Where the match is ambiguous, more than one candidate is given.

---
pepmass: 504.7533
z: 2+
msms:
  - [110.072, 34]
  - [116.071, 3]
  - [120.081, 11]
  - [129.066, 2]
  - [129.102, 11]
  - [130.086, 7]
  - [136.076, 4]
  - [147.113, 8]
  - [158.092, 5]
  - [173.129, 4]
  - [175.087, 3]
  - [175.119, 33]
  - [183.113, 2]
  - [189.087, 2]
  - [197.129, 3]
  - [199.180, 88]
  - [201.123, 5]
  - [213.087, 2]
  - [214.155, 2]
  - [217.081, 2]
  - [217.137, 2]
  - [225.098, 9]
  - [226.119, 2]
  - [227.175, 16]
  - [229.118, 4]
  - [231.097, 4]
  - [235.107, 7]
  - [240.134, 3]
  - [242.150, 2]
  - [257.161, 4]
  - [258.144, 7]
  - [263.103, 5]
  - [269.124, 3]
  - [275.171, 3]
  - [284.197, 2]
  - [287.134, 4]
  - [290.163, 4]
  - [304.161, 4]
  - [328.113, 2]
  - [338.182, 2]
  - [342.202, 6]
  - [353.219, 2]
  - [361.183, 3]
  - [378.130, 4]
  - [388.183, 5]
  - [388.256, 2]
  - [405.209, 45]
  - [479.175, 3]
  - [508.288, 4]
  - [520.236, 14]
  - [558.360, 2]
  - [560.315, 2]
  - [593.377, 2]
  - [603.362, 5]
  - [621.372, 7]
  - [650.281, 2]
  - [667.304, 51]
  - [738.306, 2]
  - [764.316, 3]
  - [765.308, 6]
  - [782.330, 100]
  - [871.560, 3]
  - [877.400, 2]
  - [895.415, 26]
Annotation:
immonium F	120.08
y1-NH3	158.09
y1	175.12
DT-CO internal	189.09
a2	199.18
LD-CO internal	201.12
TE-H2O internal	213.09
DT internal	217.08
b2	227.18
LD internal	229.12
TE internal	231.10
DF-CO internal	235.11
DF internal	263.10
y2-NH3	287.13
y2	304.16
b3	342.20
DFD internal	378.13
y3-NH3	388.18
y3	405.21
DFDT internal	479.18
y4	520.24
y5-NH3	650.28
y5	667.30
y6-H2O	764.32
y6-NH3	765.31
y6	782.33
y7-H2O	877.40
y7	895.42
Possible identities:
1. LLDFDTER: 0.99
Modifications: none; Precursor error: -0.3 ppm; Intensity explained: 74%; Cleavages seen: 7 of 7; Protein match: H/ACA ribonucleoprotein complex subunit 4 (LOC118278586, A0A2H1VJ55); Precursor neutral mass: 1007.492 Da; Residues the ladder does not order: none

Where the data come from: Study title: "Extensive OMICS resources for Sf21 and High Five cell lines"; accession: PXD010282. Organisms in this study: Spodoptera frugiperda and Trichoplusia ni. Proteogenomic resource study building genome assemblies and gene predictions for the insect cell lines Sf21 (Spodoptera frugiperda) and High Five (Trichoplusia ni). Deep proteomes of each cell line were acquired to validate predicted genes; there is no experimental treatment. Sample details: strain: Sf21; material: cells; extract: tryptic peptides, high pH reversed-phase prefractionated; method: MaxQuant Andromeda peak list, HCD FTMS. Proteins were cut into peptides with trypsin. The peak lists were processed by MaxQuant, which moves fragments of known charge to their 1+ m/z.